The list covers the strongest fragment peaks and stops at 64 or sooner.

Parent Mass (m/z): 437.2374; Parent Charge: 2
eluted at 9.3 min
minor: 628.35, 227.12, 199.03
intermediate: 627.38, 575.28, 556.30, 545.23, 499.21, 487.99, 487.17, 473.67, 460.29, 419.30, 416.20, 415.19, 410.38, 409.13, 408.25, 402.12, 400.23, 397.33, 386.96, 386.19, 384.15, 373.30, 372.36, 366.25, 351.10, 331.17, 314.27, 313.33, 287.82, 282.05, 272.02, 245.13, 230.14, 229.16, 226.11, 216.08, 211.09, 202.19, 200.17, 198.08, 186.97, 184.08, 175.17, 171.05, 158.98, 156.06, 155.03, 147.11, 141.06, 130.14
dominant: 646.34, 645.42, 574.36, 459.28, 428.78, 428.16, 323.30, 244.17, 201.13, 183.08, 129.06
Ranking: {"EVADSKPK": "99%"}
Mods: none | Formula: C37H64N10O14 | Monoisotopic mass: 872.4603 Da | Precursor mass error: -0.1 ppm | Cleavages seen: 6 of 7 | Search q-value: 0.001 | From protein: Periaxin (Prx, O55103) | Protein positions: 956-963 | Taxon: Mus musculus | Observed mass: 872.460 Da | Cleavage: one end was not made by the enzyme
Assigned peaks: 129.06 -> y1-H2O; 147.11 -> y1; 201.13 -> a2; 211.09 -> b2-H2O; 226.11 -> y2-H2O; 229.16 -> b2; 244.17 -> y2; 287.82 -> y5++; 323.30 -> y6++; 372.36 -> y3; 415.19 -> b4; 428.16 -> precursor-H2O++; 459.28 -> y4; 460.29 -> y4 iso1; 556.30 -> y5-H2O; 574.36 -> y5; 575.28 -> y5 iso1; 627.38 -> y6-H2O; 645.42 -> y6; 646.34 -> y6 iso1

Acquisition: Organism of origin: Mus musculus. Experimental condition: strain: C57BL/6J; material: sciatic nerve myelin fraction (pooled nerves); extract: myelin isolated by sucrose gradient ultracentrifugation. Peptides were generated by digestion with trypsin. Fragmentation by HCD; spectra measured on Orbitrap Fusion Lumos. The fragment scans are low resolution (about ±0.5 m/z).